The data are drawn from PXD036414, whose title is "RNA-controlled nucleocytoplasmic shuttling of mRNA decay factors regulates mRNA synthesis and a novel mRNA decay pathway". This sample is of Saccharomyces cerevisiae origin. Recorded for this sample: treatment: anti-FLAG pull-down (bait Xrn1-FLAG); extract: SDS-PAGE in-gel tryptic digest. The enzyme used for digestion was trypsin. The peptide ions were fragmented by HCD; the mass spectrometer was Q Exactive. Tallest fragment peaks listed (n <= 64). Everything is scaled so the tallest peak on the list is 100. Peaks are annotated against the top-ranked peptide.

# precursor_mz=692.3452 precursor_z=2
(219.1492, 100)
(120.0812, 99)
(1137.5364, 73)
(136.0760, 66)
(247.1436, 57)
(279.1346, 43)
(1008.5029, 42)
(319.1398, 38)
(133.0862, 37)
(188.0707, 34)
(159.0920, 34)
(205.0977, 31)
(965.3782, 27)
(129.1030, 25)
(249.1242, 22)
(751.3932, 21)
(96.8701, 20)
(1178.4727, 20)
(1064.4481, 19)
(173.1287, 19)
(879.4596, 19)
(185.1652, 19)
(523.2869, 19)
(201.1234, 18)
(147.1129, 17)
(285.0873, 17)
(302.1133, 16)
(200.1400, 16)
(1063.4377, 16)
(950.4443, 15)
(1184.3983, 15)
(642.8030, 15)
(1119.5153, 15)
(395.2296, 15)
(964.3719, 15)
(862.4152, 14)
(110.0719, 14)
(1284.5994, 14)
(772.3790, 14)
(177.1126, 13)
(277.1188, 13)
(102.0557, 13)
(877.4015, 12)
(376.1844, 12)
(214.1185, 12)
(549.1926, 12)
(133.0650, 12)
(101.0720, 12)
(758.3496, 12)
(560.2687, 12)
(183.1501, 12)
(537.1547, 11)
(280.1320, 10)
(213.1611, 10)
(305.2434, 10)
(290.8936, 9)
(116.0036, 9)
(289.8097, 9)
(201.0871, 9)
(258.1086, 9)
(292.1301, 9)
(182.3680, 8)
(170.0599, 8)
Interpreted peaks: 147.1129 [y1]; 395.2296 [y3]; 523.2869 [y4]; 751.3932 [y6]; 879.4596 [y7]; 1008.5029 [y8]; 1137.5364 [y9]; 1284.5994 [y10]; 642.8030 [y10(2+)]; 247.1436 [b2]; 376.1844 [b3]; 129.1030 [y1-H2O]; 862.4152 [y7-NH3]; 560.2687 [y9-H2O(2+)]; 1119.5153 [b9-NH3]; 219.1492 [a2]; 101.0720 [Imm-Q]; 102.0557 [Imm-E]; 120.0812 [Imm-F]
Call: VFEEQDLQFTK 99%
Theoretical neutral mass: 1382.6718 Da
Bonds covered: 8 of 10
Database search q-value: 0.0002
From protein: SWI5-dependent HO expression protein 4 (SHE4, P51534)
Protein's organism: Saccharomyces cerevisiae
Stretches of unproven order: D6-L7, F9-T10